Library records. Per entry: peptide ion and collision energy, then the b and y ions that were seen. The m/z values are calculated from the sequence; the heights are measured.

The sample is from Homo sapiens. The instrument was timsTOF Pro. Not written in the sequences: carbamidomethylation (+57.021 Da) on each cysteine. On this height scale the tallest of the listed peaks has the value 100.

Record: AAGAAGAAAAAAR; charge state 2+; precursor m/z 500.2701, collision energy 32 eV
```text
317.193[23] [y3]
342.177[51] [b5]
388.230[35] [y4]
399.199[30] [b6]
459.267[28] [y5]
470.236[15] [b7]
530.305[59] [y6]
541.273[23] [b8]
601.342[42] [y7]
612.310[26] [b9]
658.363[100] [y8]
729.400[75] [y9]
800.437[21] [y10]
857.459[28] [y11]
928.496[15] [y12]
```

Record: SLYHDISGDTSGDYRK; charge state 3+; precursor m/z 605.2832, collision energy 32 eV
```text
303.214[18] [y2]
363.182[31] [y6++]
413.706[30] [y7++]
437.209[29] [b8++]
466.277[48] [y3]
501.246[27] [b4]
543.247[3] [y10++]
545.246[33] [b10++]
581.304[57] [y4]
616.273[24] [b5]
617.273[21] [b12++]
638.326[100] [y5]
657.302[52] [y12++]
725.358[60] [y6]
725.831[21] [y13++]
729.357[22] [b6]
807.363[58] [y14++]
816.389[5] [b7]
826.405[18] [y7]
873.410[17] [b8]
941.432[24] [y8]
988.437[56] [b9]
998.454[46] [y9]
1085.486[17] [y10]
1089.485[15] [b10]
1198.570[21] [y11]
1313.597[14] [y12]
```

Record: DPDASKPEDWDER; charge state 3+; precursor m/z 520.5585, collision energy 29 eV
```text
304.162[74] [y2]
328.114[40] [b3]
399.151[5] [b4]
419.188[28] [y3]
420.690[46] [b8++]
473.699[57] [y7++]
537.746[67] [y8++]
571.243[90] [b10++]
605.268[34] [y4]
616.781[42] [y10++]
674.294[57] [y11++]
720.295[37] [y5]
849.337[45] [y6]
946.390[100] [y7]
1074.485[28] [y8]
1161.517[40] [y9]
```

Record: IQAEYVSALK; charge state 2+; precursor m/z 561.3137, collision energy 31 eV
```text
242.150[45] [b2]
331.234[42] [y3]
418.266[46] [y4]
517.334[35] [y5]
605.293[28] [b5]
680.398[100] [y6]
809.440[34] [y7]
880.477[92] [y8]
1008.536[41] [y9]
```

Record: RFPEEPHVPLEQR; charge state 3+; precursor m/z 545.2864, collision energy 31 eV
```text
303.178[34] [y2]
371.216[21] [y6++]
432.220[24] [y3]
447.217[22] [b7++]
530.272[31] [b4]
545.277[36] [b9++]
545.304[14] [y4]
642.357[100] [y5]
659.315[31] [b5]
730.370[12] [b12++]
741.425[30] [y6]
756.367[37] [b6]
878.484[34] [y7]
893.426[11] [b7]
975.537[15] [y8]
```

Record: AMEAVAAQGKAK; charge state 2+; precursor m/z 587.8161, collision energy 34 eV
```text
332.127[75] [b3]
403.165[83] [b4]
403.266[61] [y4]
531.325[92] [y5]
573.270[79] [b6]
602.362[79] [y6]
673.399[100] [y7]
772.468[29] [y8]
843.505[63] [y9]
972.547[96] [y10]
```

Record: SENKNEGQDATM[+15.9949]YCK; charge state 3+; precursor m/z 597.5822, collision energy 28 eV
```text
470.207[60] [y3]
573.263[14] [b5]
718.290[100] [y5]
787.832[75] [y13++]
789.327[84] [y6]
904.354[47] [y7]
```

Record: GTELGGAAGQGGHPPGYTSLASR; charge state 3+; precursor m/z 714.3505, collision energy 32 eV
```text
288.119[31] [b3]
333.188[13] [y3]
401.203[35] [b4]
458.225[32] [b5]
515.246[48] [b6]
524.775[38] [y10++]
533.304[31] [y5]
547.255[29] [b13++]
586.283[31] [b7]
593.304[50] [y11++]
634.352[28] [y6]
650.326[81] [y13++]
657.320[22] [b8]
714.342[51] [b9]
714.355[43] [y14++]
742.866[43] [y15++]
778.384[71] [y16++]
813.903[37] [y17++]
842.400[52] [b10]
842.414[55] [y18++]
854.437[16] [y8]
870.924[100] [y19++]
904.932[22] [b20++]
927.466[77] [y20++]
951.489[21] [y9]
983.966[31] [b22++]
991.988[28] [y21++]
1048.542[64] [y10]
1299.644[25] [y13]
```

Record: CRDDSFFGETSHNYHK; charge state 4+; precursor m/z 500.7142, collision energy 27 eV
```text
536.744[91] [y9++]
547.193[80] [b4]
561.278[64] [y4]
610.278[95] [y10++]
634.225[48] [b5]
698.337[100] [y5]
781.293[77] [b6]
785.369[51] [y6]
842.355[26] [y14++]
886.417[44] [y7]
928.362[37] [b7]
```

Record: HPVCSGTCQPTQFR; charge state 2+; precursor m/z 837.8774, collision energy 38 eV
```text
334.187[63] [b3]
494.218[72] [b4]
581.250[71] [b5]
648.346[82] [y5]
1027.408[100] [b9]
1094.505[97] [y9]
1181.537[45] [y10]
1341.567[64] [y11]
```

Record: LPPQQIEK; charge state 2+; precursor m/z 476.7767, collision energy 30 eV
```text
389.239[38] [y3]
564.314[73] [b5]
645.357[56] [y5]
742.409[100] [y6]
839.462[35] [y7]
```

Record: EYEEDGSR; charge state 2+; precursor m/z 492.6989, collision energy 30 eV
```text
293.113[61] [b2]
319.172[61] [y3]
434.199[100] [y4]
563.242[52] [y5]
692.285[50] [y6]
855.348[27] [y7]
```

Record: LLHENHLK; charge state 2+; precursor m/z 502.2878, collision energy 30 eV
```text
364.234[50] [b3]
397.256[72] [y3]
511.299[54] [y4]
607.320[100] [b5]
640.341[50] [y5]
744.379[41] [b6]
777.400[79] [y6]
857.463[45] [b7]
```

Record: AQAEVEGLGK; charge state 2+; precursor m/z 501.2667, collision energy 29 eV
```text
317.218[22] [y3]
374.240[16] [y4]
499.251[27] [b5]
503.282[24] [y5]
602.351[20] [y6]
731.393[39] [y7]
802.430[100] [y8]
930.489[24] [y9]
```